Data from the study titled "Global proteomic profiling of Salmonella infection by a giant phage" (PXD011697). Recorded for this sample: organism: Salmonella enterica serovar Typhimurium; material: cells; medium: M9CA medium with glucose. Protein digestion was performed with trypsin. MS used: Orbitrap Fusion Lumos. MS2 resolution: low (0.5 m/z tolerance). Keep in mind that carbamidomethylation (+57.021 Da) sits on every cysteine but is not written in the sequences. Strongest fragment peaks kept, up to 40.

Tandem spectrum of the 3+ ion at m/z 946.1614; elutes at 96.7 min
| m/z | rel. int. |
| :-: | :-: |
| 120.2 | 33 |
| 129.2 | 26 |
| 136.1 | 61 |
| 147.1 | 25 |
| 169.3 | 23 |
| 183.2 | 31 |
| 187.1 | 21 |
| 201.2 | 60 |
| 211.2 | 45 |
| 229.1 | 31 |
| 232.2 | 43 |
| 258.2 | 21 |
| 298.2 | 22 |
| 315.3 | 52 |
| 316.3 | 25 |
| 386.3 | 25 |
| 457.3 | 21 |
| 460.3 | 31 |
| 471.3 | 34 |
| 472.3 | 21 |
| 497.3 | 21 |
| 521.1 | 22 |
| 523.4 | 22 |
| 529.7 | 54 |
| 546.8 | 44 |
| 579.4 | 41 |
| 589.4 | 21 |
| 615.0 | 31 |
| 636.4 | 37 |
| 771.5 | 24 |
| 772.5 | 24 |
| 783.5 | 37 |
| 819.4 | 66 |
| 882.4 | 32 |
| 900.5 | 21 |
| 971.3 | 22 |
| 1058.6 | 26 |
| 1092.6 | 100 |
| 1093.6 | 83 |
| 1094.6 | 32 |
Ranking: none found
Observed mass: 2835.462 Da